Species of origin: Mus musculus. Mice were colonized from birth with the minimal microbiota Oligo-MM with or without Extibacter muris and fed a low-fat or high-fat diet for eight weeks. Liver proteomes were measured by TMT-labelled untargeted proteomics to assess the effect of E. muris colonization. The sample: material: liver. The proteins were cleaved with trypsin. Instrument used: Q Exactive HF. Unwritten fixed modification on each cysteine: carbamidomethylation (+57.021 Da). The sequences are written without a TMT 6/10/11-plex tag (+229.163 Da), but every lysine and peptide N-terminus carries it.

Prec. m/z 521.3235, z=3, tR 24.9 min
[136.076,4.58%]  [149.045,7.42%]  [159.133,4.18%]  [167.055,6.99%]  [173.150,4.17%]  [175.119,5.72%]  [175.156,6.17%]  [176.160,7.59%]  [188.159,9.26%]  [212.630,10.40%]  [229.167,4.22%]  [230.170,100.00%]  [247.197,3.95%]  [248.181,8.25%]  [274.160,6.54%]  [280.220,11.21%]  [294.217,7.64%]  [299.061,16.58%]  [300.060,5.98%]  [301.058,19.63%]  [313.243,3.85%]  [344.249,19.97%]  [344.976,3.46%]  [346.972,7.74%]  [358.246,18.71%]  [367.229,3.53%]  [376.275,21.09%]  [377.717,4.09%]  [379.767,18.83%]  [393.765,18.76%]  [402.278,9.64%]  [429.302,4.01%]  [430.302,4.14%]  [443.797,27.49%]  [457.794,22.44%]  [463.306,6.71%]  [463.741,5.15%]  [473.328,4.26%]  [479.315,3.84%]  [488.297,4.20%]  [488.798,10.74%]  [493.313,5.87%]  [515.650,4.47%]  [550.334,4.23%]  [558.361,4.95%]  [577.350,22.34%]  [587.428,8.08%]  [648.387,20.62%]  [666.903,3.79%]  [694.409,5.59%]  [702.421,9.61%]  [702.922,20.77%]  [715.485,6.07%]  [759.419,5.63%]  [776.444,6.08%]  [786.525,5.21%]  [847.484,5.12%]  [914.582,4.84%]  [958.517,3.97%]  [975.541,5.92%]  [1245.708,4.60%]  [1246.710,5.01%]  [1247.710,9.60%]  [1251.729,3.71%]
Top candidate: KQAQAGGSK
ID confidence: near certain, 99%
Mods: only the fixed ones
Theoretical neutral mass: 1560.9556 Da
Error: -4.4 ppm
Share of listed intensity explained: 47%
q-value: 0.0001
Species: Mus musculus
Measured neutral mass: 1560.949 Da
Order not fixed by the main ion series: none
What each peak is:
[136.076,4.58%][none]  [149.045,7.42%][none]  [159.133,4.18%][none]  [167.055,6.99%][none]  [173.150,4.17%][none]  [175.119,5.72%][none]  [175.156,6.17%][none]  [176.160,7.59%][none]  [188.159,9.26%][none]  [212.630,10.40%][none]  [229.167,4.22%][none]  [230.170,100.00%][cleaved tag]  [247.197,3.95%][none]  [248.181,8.25%][none]  [274.160,6.54%][none]  [280.220,11.21%][none]  [294.217,7.64%][b_1^2]  [299.061,16.58%][none]  [300.060,5.98%][none]  [301.058,19.63%][none]  [313.243,3.85%][none]  [344.249,19.97%][none]  [344.976,3.46%][none]  [346.972,7.74%][none]  [358.246,18.71%][b_2^2]  [367.229,3.53%][none]  [376.275,21.09%][y_1]  [377.717,4.09%][none]  [379.767,18.83%][none]  [393.765,18.76%][b_3^2]  [402.278,9.64%][none]  [429.302,4.01%][none]  [430.302,4.14%][none]  [443.797,27.49%][none]  [457.794,22.44%][b_4^2]  [463.306,6.71%][y_2]  [463.741,5.15%][none]  [473.328,4.26%][none]  [479.315,3.84%][none]  [488.297,4.20%][none]  [488.798,10.74%][none]  [493.313,5.87%][b_5^2]  [515.650,4.47%][p-NH3^3]  [550.334,4.23%][b_7^2]  [558.361,4.95%][none]  [577.350,22.34%][y_4]  [587.428,8.08%][b_1]  [648.387,20.62%][y_5]  [666.903,3.79%][none]  [694.409,5.59%][none]  [702.421,9.61%][none]  [702.922,20.77%][none]  [715.485,6.07%][b_2]  [759.419,5.63%][y_6-NH3]  [776.444,6.08%][y_6]  [786.525,5.21%][b_3]  [847.484,5.12%][y_7]  [914.582,4.84%][b_4]  [958.517,3.97%][y_8-NH3]  [975.541,5.92%][y_8]  [1245.708,4.60%][none]  [1246.710,5.01%][none]  [1247.710,9.60%][none]  [1251.729,3.71%][none]